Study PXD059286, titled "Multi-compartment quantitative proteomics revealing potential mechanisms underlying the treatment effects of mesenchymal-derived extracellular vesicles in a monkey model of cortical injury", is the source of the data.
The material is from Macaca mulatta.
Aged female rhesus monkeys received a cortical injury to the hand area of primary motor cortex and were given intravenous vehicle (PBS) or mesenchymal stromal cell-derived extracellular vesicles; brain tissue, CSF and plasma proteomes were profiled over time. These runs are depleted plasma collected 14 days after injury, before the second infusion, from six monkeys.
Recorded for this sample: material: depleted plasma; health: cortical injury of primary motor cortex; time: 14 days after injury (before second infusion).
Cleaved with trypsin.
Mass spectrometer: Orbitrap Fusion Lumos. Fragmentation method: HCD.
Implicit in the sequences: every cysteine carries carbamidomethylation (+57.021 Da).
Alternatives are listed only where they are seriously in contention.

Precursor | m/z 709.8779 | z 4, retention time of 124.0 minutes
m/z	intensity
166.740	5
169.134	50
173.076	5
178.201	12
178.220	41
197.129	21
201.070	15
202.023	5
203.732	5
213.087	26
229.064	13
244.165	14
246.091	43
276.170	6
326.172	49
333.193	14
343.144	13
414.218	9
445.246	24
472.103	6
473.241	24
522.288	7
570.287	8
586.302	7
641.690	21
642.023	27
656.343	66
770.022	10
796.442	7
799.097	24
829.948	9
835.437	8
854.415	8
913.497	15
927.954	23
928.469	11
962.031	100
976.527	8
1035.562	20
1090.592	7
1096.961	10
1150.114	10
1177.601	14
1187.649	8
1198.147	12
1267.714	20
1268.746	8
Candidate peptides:
* MNPVPDLFPPNFKSQLQKVPPEWK, probability 90%
Mods: none
Chemical formula: C134H202N32O34S
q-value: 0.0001
Interpreted peaks:
169.134,internal PV-CO
197.129,internal PV
213.087,internal PD
229.064,b_2-NH3
246.091,b_2
276.170,internal FK
326.172,internal PDL
333.193,y_2
343.144,b_3
473.241,internal PDLF
641.690,y_16+++
642.023,y_16+++ 13C
656.343,y_5
799.097,y_20+++
835.437,b_22+++
913.497,y_15++
962.031,y_16++
1035.562,y_17++
1198.147,y_20++